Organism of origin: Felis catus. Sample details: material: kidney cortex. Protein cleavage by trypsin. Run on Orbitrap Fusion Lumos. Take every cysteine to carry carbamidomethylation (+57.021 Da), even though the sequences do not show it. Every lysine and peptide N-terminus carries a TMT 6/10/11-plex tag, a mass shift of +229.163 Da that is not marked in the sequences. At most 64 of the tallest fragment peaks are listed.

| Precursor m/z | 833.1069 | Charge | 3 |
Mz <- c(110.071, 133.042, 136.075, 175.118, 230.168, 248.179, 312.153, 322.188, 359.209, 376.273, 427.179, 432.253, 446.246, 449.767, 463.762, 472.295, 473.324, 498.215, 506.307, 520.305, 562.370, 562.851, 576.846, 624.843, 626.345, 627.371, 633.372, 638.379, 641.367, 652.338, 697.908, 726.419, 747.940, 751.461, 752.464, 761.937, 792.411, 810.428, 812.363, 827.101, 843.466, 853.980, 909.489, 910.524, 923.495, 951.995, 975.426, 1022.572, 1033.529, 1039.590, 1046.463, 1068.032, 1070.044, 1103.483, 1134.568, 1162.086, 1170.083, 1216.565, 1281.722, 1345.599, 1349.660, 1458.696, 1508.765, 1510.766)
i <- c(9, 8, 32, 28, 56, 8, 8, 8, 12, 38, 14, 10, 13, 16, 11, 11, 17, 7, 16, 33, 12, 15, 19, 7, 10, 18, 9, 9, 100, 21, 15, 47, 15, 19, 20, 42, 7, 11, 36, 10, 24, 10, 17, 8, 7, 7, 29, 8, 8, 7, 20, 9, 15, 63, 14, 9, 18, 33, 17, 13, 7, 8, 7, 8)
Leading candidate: EQRPSVLLELGAYCGYSAVR
Chance of being right: 99%
Source protein: catechol O-methyltransferase (COMT, A0ABI7ZGY3)
Protein positions: 103-122
Taxon: Felis catus
Neutral mass: 2496.299 Da
Peak labels: 641.367 b9++, 1103.483 y10+, 230.168 tag ion, 726.419 b11++, 761.937 b12++, 812.363 y7+, 520.305 b7++, 1216.565 y11+, 136.075 imm(Y), 975.426 y8+, 175.118 y1+, 843.466 b13++, 652.338 y6+, 1046.463 y9+, 576.846 b8++, 1281.722 b9+, 909.489 b6-NH3+, 1070.044 y19++, 697.908 b10++, 1345.599 y12+, 359.209 b1+, 810.428 b5-NH3+, 463.762 b6++, 827.101 p-H2O+++, 626.345 b3-NH3+, 432.253 y4+, 1068.032 b17-H2O++, 1162.086 b19++, 1458.696 y13+, 133.042 imm(C(cam)), 1033.529 b16++, 322.188 b3++, 1022.572 b7-NH3+, 951.995 b15++, 1039.590 b7+